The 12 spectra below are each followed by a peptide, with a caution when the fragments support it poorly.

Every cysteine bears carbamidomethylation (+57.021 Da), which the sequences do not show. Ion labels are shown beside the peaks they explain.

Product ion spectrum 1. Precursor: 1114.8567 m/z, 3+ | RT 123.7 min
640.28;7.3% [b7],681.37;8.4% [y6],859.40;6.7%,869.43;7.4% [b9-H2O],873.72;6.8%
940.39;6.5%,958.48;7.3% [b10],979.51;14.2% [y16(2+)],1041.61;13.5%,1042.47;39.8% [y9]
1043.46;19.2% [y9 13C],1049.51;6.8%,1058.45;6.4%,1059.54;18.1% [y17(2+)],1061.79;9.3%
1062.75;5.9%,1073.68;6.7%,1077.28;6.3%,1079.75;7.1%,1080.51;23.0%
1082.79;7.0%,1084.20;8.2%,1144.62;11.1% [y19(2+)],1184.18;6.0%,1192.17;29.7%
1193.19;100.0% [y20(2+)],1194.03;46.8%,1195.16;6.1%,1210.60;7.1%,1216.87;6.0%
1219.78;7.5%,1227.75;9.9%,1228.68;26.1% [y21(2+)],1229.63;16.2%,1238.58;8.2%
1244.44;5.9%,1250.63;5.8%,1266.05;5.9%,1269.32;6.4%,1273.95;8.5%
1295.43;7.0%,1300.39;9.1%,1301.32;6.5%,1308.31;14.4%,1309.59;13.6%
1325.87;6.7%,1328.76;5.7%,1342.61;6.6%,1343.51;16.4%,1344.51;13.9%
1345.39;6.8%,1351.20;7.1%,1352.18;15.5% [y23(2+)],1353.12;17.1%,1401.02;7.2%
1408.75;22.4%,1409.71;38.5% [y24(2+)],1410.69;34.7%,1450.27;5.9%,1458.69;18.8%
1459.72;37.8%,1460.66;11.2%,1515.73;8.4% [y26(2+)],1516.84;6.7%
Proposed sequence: ALGALVDSCAPGLCPDWESWDPQK(+8)PVDNAR(+10), highly likely, 90%
Matched intensity: 36%
Taxon: Homo sapiens
Residues the ladder does not order: A1-A4, L5-V6, S8-C9, G12-L13, P15-D21, P22-K24, P25-R30

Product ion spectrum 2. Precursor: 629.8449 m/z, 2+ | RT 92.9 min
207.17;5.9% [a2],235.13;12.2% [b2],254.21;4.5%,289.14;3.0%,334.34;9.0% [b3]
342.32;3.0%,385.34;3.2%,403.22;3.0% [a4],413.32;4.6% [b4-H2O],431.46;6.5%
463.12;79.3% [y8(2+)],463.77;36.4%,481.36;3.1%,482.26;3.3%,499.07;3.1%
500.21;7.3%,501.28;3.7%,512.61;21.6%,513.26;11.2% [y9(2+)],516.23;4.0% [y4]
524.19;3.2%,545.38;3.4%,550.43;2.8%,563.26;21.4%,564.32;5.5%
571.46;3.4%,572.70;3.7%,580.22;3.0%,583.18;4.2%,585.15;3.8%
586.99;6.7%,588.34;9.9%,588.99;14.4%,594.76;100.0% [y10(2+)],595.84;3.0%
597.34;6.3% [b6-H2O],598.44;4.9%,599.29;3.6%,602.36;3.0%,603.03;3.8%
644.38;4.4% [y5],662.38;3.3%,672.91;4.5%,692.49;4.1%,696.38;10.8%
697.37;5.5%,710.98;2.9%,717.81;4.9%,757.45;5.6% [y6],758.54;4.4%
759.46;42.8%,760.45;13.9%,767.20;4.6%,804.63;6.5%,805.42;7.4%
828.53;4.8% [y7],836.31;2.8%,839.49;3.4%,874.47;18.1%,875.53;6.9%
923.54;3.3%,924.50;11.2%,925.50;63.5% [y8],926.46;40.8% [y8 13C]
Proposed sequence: AYVPALQM(ox)AFK(+4), almost certain, 99%
Matched intensity: 49%
Taxon: Homo sapiens
Residues the ladder does not order: M8-K11

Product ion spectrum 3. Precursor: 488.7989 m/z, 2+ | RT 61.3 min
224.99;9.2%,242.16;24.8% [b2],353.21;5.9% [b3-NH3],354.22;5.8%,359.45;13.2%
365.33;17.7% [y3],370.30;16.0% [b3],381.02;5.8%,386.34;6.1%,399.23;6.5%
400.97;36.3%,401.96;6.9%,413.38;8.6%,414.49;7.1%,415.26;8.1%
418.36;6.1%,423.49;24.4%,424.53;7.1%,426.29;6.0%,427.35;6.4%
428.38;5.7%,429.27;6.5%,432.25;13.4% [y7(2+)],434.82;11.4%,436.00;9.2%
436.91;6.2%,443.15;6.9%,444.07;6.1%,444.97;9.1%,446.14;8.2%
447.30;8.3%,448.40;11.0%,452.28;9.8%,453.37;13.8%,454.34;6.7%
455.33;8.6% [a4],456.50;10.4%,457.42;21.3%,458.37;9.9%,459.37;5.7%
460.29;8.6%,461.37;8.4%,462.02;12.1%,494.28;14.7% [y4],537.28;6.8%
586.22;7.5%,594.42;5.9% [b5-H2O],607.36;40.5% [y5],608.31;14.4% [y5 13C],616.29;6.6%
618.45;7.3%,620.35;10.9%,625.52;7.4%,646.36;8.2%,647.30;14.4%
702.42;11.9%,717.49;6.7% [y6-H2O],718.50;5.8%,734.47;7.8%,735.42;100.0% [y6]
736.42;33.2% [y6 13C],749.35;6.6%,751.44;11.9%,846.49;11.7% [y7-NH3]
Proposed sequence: LQQLEALR(+6), almost certain, 99%
Matched intensity: 40%
Taxon: Homo sapiens
Residues the ladder does not order: A6-R8

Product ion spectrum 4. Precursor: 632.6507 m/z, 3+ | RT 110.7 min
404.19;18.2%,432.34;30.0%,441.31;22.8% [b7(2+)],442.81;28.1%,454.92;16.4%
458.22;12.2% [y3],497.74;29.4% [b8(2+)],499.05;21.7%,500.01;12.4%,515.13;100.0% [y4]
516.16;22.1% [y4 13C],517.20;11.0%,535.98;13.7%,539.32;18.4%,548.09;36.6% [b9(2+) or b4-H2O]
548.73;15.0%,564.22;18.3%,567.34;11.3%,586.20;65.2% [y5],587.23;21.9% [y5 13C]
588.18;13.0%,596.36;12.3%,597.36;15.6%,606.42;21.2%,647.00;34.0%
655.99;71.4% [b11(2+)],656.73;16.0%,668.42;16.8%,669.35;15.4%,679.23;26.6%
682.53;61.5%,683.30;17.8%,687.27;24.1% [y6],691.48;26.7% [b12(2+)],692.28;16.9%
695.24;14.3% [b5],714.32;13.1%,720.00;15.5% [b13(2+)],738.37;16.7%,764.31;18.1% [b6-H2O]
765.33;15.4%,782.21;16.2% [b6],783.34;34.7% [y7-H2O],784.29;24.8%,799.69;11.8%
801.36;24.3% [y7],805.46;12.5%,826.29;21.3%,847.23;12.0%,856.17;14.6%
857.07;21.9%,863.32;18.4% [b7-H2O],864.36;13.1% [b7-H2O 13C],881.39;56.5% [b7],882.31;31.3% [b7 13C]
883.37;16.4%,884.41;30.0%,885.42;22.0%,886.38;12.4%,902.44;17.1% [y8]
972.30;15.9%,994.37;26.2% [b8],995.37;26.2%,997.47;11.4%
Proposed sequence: HIEWESVLTNTAGCLR(+10), almost certain, 99%
Matched intensity: 48%
Taxon: Homo sapiens
Residues the ladder does not order: H1-E5, C14-R16

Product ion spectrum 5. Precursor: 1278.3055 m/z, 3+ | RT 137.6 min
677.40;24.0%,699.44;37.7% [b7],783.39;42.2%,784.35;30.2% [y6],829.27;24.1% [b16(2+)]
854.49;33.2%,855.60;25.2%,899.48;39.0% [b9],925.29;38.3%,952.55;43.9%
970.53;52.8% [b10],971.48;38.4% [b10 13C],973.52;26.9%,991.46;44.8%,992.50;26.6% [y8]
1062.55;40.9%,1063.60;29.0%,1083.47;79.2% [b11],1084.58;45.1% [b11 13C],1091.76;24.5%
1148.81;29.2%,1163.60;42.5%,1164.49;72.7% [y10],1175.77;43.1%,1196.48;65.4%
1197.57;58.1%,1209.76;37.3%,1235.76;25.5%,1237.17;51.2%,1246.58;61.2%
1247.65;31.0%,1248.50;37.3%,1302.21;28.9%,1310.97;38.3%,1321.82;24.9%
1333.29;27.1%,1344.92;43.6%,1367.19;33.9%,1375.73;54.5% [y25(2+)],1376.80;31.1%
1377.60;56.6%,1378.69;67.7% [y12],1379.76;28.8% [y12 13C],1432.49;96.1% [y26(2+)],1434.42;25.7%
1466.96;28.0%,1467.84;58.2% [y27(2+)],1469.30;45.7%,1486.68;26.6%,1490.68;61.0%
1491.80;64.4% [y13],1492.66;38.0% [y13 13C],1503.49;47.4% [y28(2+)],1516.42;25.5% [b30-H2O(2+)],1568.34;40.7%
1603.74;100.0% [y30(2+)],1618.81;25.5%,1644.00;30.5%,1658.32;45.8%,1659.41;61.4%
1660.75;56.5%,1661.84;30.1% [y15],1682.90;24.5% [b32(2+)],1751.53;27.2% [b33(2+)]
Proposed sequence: AAGHYQAEAALLQCTADTLADAVLITTAHAWQ(deam)HQGK, less likely, 30%; else AAGHYQAEAALLQ(deam)CTADTLADAVLITTAHAWQHQGK, less likely, 20%; else AAGHYQAEAALLQCTADTLADAVLITTAHAWQHQGK isolated at M+1, less likely, 10%; else AAGHYQAEAALLQCTADTLADAVLITTAHAWQHQ(deam)GK, less likely, 10%; else something unlisted, less likely, 30%

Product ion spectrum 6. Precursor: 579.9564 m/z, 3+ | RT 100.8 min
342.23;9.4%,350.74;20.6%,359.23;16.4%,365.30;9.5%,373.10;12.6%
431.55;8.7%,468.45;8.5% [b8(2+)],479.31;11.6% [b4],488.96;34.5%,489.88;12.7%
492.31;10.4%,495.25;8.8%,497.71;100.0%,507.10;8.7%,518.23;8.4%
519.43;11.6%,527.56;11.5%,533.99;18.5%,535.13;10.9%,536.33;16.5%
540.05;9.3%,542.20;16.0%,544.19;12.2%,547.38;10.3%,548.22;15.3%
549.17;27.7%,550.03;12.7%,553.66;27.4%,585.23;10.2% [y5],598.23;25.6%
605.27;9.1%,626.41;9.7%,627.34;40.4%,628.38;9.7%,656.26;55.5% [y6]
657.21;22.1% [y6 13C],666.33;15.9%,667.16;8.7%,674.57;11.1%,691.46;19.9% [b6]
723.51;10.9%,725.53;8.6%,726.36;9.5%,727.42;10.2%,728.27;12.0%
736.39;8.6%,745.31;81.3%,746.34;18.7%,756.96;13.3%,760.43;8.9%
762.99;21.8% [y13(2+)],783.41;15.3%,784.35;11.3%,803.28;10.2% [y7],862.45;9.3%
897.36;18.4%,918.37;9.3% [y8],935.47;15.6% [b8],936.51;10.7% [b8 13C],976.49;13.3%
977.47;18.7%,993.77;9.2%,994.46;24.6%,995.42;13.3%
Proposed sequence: NVK(+8)EVLEDFAEDGEK(+8), highly likely, 85%; else something unlisted, less likely, 15%
Matched intensity: 18%
Taxon: Homo sapiens
Residues the ladder does not order: N1-V2, K3-E4, V5-L6, E11-K15

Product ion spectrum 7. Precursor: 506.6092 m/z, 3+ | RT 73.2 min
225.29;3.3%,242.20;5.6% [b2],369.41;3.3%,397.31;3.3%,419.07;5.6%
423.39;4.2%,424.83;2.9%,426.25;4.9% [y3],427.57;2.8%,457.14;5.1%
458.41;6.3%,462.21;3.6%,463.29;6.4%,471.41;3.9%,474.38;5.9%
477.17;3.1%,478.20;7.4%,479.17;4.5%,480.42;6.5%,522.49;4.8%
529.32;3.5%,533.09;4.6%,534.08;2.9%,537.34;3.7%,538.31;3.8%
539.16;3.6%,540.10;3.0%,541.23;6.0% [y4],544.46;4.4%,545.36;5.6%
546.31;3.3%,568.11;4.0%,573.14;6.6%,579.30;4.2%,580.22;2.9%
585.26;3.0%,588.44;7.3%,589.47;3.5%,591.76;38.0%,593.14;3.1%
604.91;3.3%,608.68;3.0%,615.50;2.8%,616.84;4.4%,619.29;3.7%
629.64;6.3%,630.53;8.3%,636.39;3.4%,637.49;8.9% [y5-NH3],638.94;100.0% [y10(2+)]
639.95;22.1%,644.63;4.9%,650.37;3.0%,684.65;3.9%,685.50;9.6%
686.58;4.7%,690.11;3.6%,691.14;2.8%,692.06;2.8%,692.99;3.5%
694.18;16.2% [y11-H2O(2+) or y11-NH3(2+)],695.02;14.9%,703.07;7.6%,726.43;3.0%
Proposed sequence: LQTMK(+4)EELDFQK(+4), almost certain, 98%
Matched intensity: 31%
Taxon: Homo sapiens
Residues the ladder does not order: L1-Q2, T3-L8, F10-K12

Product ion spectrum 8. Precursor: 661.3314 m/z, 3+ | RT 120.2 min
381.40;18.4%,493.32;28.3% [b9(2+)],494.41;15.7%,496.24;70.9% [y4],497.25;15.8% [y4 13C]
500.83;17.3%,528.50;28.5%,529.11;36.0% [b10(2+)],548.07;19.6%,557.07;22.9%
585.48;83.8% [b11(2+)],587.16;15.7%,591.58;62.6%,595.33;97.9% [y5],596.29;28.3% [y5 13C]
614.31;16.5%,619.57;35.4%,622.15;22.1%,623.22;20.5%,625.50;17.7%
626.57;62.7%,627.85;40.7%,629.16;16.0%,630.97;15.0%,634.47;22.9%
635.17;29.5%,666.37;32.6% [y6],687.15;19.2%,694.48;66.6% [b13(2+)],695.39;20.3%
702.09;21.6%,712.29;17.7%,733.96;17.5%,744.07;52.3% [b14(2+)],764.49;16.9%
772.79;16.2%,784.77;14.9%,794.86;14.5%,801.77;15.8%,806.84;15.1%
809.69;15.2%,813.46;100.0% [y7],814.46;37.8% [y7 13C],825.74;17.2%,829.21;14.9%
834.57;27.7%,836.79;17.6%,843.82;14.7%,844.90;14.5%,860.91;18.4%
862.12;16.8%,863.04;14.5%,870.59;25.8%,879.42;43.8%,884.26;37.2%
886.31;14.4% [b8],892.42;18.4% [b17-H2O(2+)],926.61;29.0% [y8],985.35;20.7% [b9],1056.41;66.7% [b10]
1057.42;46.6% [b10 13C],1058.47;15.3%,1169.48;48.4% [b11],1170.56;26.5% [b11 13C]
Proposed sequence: VGCNPNEDVAIFAVDSLR(+6), almost certain, 99%
Matched intensity: 48%
Residues the ladder does not order: V1-D8, D15-R18

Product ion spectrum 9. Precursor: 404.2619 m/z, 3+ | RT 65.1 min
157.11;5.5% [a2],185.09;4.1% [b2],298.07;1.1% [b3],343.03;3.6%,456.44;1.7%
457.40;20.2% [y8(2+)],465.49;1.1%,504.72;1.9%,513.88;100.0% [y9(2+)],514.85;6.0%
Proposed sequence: AIITALGVER(+6)R(+6), more likely than not, 75%; else something unlisted, less likely, 25%

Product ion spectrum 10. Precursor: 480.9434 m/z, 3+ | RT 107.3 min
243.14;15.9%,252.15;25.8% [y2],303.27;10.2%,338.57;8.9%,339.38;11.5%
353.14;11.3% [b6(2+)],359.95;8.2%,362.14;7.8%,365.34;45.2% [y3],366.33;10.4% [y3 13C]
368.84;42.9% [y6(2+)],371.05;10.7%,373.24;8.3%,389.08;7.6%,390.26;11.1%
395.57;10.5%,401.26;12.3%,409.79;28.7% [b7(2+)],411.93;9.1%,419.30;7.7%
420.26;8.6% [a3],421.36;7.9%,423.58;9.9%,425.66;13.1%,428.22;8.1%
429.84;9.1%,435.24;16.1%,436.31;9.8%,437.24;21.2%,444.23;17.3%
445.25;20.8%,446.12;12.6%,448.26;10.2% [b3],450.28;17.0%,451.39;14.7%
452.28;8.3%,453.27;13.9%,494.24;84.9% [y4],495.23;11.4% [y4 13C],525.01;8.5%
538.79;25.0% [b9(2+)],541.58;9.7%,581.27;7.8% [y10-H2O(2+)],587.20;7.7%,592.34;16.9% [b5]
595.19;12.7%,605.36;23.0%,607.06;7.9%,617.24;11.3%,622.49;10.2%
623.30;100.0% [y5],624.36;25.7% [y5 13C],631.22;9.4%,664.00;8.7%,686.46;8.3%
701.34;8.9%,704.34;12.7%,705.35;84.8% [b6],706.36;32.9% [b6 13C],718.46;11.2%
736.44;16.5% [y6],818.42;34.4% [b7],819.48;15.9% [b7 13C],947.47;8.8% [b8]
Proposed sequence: K(+4)EWSGLLEELAR(+6), almost certain, 99%
Matched intensity: 57%
Taxon: Homo sapiens
Residues the ladder does not order: K1-W3, S4-G5, A11-R12

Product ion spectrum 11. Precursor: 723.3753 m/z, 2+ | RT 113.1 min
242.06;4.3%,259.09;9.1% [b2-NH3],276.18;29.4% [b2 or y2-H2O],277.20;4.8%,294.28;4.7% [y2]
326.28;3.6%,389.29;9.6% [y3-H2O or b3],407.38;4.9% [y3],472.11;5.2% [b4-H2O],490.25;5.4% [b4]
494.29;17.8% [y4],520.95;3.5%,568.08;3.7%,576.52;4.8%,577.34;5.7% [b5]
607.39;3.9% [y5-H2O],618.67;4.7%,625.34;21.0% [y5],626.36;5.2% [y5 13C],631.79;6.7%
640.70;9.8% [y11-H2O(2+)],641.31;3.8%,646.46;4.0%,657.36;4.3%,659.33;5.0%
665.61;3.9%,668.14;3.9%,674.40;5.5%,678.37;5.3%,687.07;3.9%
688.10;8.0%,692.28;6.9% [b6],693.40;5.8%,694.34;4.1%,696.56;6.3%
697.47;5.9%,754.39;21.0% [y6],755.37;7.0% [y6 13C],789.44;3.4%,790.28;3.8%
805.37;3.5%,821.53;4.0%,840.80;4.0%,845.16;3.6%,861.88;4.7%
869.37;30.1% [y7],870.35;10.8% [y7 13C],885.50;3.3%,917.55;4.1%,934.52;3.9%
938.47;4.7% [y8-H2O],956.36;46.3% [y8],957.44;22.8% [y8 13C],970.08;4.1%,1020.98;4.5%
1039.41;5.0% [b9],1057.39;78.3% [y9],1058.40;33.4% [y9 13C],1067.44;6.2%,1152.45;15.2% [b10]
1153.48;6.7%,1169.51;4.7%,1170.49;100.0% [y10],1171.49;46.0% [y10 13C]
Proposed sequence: FQLTSDEMSLLR(+6), almost certain, 99%
Matched intensity: 77%
Taxon: Homo sapiens
Residues the ladder does not order: F1-Q2, L11-R12

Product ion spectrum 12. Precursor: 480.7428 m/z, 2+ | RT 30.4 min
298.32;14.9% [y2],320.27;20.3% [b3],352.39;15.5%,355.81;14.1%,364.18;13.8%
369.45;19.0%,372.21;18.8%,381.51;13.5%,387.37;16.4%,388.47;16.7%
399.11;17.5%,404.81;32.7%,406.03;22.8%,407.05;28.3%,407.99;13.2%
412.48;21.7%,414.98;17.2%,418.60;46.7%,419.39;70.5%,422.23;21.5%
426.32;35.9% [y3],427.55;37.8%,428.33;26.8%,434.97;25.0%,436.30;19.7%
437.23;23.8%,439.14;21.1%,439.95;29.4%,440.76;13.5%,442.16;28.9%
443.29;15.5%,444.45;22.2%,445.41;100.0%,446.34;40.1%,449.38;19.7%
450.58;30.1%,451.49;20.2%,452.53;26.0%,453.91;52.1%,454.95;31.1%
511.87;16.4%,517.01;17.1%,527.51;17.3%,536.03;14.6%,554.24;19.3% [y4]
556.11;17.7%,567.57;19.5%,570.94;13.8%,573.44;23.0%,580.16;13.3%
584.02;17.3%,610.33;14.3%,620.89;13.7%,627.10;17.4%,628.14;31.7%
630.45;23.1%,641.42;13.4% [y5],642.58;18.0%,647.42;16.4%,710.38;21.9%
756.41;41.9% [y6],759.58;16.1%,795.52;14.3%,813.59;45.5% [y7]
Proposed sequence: FGDSQQLR(+10), highly likely, 85%; else something unlisted, less likely, 15%
Matched intensity: 12%
Residues the ladder does not order: L7-R8

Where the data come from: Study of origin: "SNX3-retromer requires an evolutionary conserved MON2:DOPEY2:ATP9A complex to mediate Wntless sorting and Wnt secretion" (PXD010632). The sample is from Homo sapiens. Experimental condition: strain: RPE-1; material: cell lysate; extract: GFP nanotrap immunoprecipitation; silac channels: GFP (light), GFP-SNX3 (medium), GFP-SNX12 (heavy). The peptides result from digestion with trypsin. MS instrument: LTQ Orbitrap Velos | fragmentation: CID. Fragment m/z values are accurate only to about 0.5.